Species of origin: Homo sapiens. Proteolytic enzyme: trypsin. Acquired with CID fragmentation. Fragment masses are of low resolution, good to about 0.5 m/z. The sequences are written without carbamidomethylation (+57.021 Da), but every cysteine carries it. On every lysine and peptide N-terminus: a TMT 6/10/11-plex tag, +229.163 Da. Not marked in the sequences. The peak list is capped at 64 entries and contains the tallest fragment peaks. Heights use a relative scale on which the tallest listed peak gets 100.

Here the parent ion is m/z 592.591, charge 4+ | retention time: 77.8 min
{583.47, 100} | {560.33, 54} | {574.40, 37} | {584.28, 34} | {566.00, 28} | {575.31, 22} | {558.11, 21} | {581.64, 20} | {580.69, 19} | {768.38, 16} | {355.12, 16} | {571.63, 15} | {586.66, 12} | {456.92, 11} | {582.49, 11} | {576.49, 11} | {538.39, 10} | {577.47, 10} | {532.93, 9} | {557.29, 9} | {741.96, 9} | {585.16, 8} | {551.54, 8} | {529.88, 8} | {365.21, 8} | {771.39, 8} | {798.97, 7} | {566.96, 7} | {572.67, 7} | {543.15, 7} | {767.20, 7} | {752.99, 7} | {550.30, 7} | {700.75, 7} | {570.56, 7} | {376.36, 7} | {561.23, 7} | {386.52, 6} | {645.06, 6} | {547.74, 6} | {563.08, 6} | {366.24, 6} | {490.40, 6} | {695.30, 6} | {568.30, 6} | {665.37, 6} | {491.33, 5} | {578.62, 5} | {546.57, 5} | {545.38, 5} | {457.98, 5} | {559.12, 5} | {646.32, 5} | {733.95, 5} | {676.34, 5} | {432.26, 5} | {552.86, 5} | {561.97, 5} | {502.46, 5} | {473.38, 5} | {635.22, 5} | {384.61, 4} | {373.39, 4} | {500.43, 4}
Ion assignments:
  432.26 y4
  545.38 y5
  571.63 b6++
  741.96 b9++
Top hit: KPSEIQQVNNPELGLSR (fairly high, 90%)
Formula: C97[13C]8H177N27[15N]2O32 | Calculated monoisotopic mass: 2366.3324 Da | Bonds covered: 4 of 16 | Protein's organism: Homo sapiens | Measured neutral mass: 2366.335 Da